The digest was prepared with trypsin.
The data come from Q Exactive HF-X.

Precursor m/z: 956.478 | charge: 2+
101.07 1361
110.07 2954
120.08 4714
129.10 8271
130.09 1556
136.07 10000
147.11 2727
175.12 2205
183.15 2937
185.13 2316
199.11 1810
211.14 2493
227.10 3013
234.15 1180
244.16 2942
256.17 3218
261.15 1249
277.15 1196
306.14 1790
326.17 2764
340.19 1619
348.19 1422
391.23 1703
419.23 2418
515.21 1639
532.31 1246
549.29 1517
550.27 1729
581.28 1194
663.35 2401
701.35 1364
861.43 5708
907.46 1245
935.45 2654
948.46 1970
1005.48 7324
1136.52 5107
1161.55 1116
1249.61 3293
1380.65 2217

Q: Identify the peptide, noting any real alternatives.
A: LAAYLMLMGSPSQSDISK (99%)

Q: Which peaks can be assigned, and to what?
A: 147.11 y1; 234.15 y2; 549.29 y5; 861.43 y8; 948.46 y9; 1005.48 y10; 1136.52 y11; 1249.61 y12; 1380.65 y13; 185.13 b2; 256.17 b3; 419.23 b4; 532.31 b5; 663.35 b6; 129.10 y1-H2O; 130.09 y1-NH3; 391.23 a4; 277.15 internal YL; 306.14 internal AAY; 348.19 internal AYL; 515.21 internal PSQSD; 101.07 imm. Q; 136.07 imm. Y

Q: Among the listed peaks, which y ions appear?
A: y1, y2, y5, y8, y9, y10, y11, y12 and y13.

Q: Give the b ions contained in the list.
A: b2, b3, b4, b5 and b6.

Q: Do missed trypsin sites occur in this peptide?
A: No, none.

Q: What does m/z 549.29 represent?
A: The peak at m/z 549.29 belongs to y5, i.e. the last 5 residues (SDISK), charge 1+.